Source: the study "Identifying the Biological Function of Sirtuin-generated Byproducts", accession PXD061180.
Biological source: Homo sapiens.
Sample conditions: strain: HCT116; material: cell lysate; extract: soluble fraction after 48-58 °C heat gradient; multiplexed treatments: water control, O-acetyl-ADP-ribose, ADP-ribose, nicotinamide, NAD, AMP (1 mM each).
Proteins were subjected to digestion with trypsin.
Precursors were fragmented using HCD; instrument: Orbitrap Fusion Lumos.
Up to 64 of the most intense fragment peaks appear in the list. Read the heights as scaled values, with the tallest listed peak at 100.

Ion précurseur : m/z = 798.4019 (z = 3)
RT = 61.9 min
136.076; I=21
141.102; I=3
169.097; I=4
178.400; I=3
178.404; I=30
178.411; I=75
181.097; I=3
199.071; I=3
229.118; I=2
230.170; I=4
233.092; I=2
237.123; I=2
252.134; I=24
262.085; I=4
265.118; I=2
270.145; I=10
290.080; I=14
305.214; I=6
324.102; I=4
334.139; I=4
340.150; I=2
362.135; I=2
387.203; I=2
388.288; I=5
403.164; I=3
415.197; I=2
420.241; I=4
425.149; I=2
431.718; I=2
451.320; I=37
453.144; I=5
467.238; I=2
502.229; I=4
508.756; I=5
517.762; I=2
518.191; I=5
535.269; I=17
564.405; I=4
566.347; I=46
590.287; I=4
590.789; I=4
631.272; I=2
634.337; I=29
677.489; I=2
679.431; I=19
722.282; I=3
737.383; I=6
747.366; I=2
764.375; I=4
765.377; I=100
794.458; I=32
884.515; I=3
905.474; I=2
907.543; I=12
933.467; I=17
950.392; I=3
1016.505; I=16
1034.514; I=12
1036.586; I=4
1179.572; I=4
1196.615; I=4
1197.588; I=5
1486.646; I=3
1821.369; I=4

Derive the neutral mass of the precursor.
With 1.00728 as the proton mass, (m/z − 1.00728) × 3 = 2392.184 Da.

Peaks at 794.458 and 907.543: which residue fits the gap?
Gap: 113.085 | Match: leucine or isoleucine (L/I) | Residue mass: 113.084

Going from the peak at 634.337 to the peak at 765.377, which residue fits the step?
Observed 131.040, residue mass 131.040, matched to methionine (M).

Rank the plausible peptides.
[TMTpro]-DDVMPATYC[Carbamidomethyl]EIDLDK[TMTpro]
Est. probability: 99%

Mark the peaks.
765.377 is b4; 566.347 is y2; 451.320 is y1; 794.458 is y4; 634.337 is b3; 252.134 is int. PAT-H2O; 136.076 is imm Y; 679.431 is y3; 933.467 is b6; 535.269 is b2; 1016.505 is b7-H2O; 290.080 is int. C[Carbamidomethyl]E; 1034.514 is b7; 907.543 is y5; 270.145 is int. PAT; 305.214 is cleaved tag; 737.383 is a4; 453.144 is int. YC[Carbamidomethyl]E; 1197.588 is b8; 518.191 is int. C[Carbamidomethyl]EID; 1036.586 is y6; 262.085 is int. C[Carbamidomethyl]E-CO; 1196.615 is y7; 324.102 is int. YC[Carbamidomethyl]; 420.241 is b1; 1179.572 is b8-H2O; 169.097 is int. PA; 403.164 is int. C[Carbamidomethyl]EI; 1486.646 is b10; 722.282 is int. PATYC[Carbamidomethyl]E; 141.102 is int. PA-CO; 229.118 is int. ID; 265.118 is int. TY; 237.123 is int. TY-CO; 905.474 is a6; 425.149 is int. TYC[Carbamidomethyl]; 747.366 is b4-H2O